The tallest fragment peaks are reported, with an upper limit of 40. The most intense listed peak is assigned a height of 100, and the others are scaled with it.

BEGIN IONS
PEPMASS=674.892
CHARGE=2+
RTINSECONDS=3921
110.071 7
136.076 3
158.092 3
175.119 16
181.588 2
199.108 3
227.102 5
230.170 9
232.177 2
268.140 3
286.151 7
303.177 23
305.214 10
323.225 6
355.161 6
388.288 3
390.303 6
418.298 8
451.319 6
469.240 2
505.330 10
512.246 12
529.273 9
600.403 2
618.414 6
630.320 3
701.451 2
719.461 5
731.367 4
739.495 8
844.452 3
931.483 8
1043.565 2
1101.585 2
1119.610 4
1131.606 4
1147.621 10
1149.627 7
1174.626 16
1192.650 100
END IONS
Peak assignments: 158.092 y1-NH3+, 175.119 y1+, 286.151 y2-NH3+, 303.177 y2+, 305.214 whole tag, 355.161 PEQ internal, 390.303 a1+, 418.298 b1+, 505.330 b2+, 512.246 y4-NH3+, 529.273 y4+, 600.403 b3-H2O+, 618.414 b3+, 630.320 y5+, 701.451 b4-H2O+, 719.461 b4+, 731.367 y6+, 844.452 y7+, 931.483 y8+
Best match: (+304.21)-LSITTPEQR
Probability correct: 99%
Runners-up: none
Molecular formula: C52[13C]7H102N14[15N]2O19; Monoisotopic mass: 1347.7683 Da; Bond coverage: 7 of 8; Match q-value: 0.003; Organism: Mus musculus; Observed mass: 1347.769 Da; Specificity: one end was not made by the enzyme

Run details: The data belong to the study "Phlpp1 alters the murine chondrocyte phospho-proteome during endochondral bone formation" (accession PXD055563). Material from Mus musculus was analysed. Sample conditions: material: chondrocytes; extract: total protein (unenriched); fraction: 06. Digested with trypsin. Measured on Orbitrap Fusion Lumos.